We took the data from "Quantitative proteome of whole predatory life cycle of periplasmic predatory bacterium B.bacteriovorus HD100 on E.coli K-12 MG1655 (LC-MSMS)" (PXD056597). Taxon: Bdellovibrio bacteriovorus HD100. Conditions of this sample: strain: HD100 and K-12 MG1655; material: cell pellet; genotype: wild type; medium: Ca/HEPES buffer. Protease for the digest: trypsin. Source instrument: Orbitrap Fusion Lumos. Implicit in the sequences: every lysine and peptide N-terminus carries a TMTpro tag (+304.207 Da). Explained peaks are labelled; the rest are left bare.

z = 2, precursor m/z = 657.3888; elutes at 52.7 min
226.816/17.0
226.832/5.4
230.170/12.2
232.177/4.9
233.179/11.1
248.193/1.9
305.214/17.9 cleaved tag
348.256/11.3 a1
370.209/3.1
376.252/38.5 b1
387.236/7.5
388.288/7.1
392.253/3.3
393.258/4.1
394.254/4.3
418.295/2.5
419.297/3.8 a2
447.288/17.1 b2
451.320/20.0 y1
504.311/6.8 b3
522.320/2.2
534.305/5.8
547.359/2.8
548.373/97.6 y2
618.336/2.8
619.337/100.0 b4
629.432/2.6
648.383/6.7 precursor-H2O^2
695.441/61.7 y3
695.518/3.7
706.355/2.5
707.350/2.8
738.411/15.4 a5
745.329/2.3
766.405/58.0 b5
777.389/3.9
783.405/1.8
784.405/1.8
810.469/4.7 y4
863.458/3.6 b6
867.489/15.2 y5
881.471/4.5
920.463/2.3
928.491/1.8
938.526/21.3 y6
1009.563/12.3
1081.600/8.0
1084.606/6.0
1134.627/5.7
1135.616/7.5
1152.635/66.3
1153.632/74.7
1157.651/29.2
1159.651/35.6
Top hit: AAGDFPK (99%)
Formula: C48[13C]14H98N10[15N]4O16 | Calculated monoisotopic mass: 1312.7636 Da | Precursor mass error: -0.4 ppm | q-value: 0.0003 | Source protein: Probable O-linked GlcNAc transferase (Bd3840, Q6MGT2) | Residues: 336-342 | Protein's organism: Bdellovibrio bacteriovorus | Precursor neutral mass: 1312.763 Da